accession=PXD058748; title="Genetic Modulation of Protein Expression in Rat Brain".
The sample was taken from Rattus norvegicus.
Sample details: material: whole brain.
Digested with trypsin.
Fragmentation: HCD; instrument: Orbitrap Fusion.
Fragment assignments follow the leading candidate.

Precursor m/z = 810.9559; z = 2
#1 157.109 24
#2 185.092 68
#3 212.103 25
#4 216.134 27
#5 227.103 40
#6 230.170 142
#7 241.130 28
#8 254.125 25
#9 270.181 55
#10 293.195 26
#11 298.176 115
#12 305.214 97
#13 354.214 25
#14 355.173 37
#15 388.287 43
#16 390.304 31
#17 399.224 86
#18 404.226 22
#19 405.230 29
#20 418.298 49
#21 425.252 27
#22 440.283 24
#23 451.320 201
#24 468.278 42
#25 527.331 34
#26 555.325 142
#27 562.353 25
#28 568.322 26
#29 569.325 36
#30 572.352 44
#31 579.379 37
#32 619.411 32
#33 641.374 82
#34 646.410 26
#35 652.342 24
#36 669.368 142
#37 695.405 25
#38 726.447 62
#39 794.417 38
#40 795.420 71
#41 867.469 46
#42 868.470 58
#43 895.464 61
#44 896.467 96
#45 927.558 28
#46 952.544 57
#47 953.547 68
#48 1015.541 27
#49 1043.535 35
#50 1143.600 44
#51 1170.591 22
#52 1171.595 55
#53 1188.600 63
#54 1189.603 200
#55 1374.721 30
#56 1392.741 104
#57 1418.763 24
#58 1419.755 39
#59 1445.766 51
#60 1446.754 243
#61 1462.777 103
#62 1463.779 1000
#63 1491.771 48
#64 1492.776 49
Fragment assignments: y1 451.320, y2 579.379, y3 726.447, y5 952.544, b2 185.092, b3 298.176, b4 399.224, b5 555.325, b6 669.368, b8 895.464, b10 1170.591, y2-17 562.353, b6-17 652.342, a3 270.181, a5 527.331, a6 641.374, a8 867.469, whole tag 305.214, y5+i 953.547
What it could be: {"[+42.0106]-AALTRNPEFQK[+304.2071]": "99%"}
Mass error: +1.0 ppm
Matched intensity: 30%
Backbone bonds with an ion: 8 of 10
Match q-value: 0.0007
Protein: Glucose-6-phosphate isomerase (Gpi, Q6P6V0)
Residues: 2-12
Residues the ladder does not order: A1-A2, P7-E8